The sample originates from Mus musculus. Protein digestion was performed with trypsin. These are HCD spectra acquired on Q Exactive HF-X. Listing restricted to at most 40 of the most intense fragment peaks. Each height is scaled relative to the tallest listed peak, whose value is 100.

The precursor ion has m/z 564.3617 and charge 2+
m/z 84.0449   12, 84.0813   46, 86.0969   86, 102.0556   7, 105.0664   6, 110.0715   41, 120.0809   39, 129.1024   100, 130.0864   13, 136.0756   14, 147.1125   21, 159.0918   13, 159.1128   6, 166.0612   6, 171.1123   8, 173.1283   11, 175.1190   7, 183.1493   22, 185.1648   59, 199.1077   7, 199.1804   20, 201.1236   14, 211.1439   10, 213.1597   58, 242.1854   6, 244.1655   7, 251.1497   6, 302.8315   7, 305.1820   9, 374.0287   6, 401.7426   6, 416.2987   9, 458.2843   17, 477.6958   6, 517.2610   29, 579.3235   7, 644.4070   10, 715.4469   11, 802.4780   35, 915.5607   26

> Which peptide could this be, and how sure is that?
VLLSALDRLK
How sure: very high

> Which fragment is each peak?
84.0813 [immonium K-NH3], 86.0969 [immonium L/I], 129.1024 [y1-H2O], 130.0864 [y1-NH3], 147.1125 [y1], 173.1283 [internal LS-CO], 185.1648 [a2], 201.1236 [internal LS], 213.1597 [b2], 242.1854 [y2-H2O], 401.7426 [y7++], 416.2987 [y3], 458.2843 [y8++], 644.4070 [y5], 715.4469 [y6], 802.4780 [y7], 915.5607 [y8]

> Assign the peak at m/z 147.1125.
m/z 147.1125 is due to y1, that is, the last residue (K), charge 1+.

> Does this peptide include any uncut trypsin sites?
1 altogether: after R8.

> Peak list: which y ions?
y1, y3, y5, y6, y7 and y8.